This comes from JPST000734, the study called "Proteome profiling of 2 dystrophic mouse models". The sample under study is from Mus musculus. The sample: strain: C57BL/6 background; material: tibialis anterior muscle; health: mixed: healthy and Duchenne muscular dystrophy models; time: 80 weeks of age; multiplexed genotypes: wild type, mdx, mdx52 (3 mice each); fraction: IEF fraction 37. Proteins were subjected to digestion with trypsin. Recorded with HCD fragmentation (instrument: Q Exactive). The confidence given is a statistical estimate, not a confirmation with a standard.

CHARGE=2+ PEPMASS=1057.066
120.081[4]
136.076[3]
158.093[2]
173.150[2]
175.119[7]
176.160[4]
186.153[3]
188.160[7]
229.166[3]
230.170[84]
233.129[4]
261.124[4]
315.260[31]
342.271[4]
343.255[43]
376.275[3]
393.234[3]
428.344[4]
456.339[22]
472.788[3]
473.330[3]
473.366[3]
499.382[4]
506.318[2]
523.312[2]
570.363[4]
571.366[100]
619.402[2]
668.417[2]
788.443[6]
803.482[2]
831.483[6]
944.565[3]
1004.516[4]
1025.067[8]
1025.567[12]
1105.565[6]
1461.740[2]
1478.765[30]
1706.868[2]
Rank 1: [TMT6plex]-ILDPYITSEAAFQM[Oxidation]LR
How sure: 90%
Mods: a TMT 6/10/11-plex tag on the N-terminus and oxidation on M14 | Molecular formula: C93[13C]4H154N21[15N]O28S | Theoretical neutral mass: 2112.1128 Da | Intensity explained: 88% | Backbone bonds with an ion: 7 of 15 | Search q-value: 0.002 | Organism: Mus musculus | Residues the ladder does not order: T7-L15
Labelled peaks: b(3) 571.366; whole tag 230.170; b(1) 343.255; a(1) 315.260; y(13)-CH4SO 1478.765; b(2) 456.339; precursor-CH4SO²⁺ isotope 1025.567; precursor-CH4SO²⁺ 1025.067; y(1) 175.119; b(5) 831.483; y(10)-CH4SO 1105.565; y(7)-CH4SO 788.443; a(2) 428.344; PY internal 261.124; y(9)-CH4SO 1004.516; PY-CO internal 233.129; imm(F) 120.081; b(6) 944.565; imm(Y) 136.076; a(5) 803.482; y(1)-NH3 158.093; b(4) 668.417; y(15)-CH4SO 1706.868